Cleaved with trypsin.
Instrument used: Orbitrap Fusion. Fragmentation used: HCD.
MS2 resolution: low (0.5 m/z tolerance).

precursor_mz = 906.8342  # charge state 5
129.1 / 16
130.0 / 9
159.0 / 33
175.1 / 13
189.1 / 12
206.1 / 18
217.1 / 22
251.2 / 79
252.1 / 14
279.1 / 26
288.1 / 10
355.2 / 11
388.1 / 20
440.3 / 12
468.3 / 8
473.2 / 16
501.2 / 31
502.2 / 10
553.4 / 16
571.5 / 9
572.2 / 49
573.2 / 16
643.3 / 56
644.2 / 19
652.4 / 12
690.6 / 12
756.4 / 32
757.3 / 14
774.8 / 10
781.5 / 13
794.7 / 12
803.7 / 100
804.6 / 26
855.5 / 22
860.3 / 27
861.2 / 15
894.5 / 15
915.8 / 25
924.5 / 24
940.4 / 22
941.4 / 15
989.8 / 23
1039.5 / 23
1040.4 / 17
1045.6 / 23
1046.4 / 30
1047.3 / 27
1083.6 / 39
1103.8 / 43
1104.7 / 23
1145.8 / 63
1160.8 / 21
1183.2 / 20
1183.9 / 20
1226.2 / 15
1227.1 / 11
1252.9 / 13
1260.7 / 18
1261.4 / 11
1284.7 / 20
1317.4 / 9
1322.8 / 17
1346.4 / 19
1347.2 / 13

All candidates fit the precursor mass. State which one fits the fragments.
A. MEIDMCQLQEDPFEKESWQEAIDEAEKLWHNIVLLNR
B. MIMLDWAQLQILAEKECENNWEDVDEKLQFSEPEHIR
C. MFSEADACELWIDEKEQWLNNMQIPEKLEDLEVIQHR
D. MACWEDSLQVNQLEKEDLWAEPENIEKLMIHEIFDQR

C - MFSEADACELWIDEKEQWLNNMQIPEKLEDLEVIQHR. A count of matched b and y ions gives 9 for A, 7 for B, 23 for C and 5 for D.

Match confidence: 0.99
Marked peaks:
m/z 159.0: immonium W
m/z 175.1: y1
m/z 251.2: a2
m/z 279.1: b2
m/z 440.3: y3
m/z 553.4: y4
m/z 652.4: y5
m/z 690.6: y11^2+
m/z 756.4: b13^2+
m/z 781.5: y6
m/z 803.7: y13^2+
m/z 855.5: b8
m/z 894.5: y7
m/z 989.8: y16^2+
m/z 1045.6: y25^3+
m/z 1046.4: y17^2+
m/z 1083.6: y26^3+
m/z 1103.8: y18^2+
m/z 1183.2: y28^3+
m/z 1226.2: y29^3+
m/z 1317.4: y21^2+